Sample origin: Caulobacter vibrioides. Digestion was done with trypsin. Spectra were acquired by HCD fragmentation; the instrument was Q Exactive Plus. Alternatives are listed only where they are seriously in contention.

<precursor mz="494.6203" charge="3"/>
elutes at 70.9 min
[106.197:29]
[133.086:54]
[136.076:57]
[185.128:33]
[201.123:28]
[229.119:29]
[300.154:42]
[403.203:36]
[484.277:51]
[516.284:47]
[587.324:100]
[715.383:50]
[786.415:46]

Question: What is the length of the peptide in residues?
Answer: 15 residues long.

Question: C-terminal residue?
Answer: R, arginine.

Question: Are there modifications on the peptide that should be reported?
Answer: No reportable modification.

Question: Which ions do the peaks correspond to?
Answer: 403.203 is y4, 516.284 is y5 +L, 587.324 is y6 +A, 715.383 is y7 +Q, 786.415 is y8 +A, 229.119 is b2 +VE, 300.154 is b3 +A, 484.277 is b5 +LA, 201.123 is a2, 185.128 is internal-AL

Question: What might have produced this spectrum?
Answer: VEALAVLAQALNGGR
Confidence in the match: 99%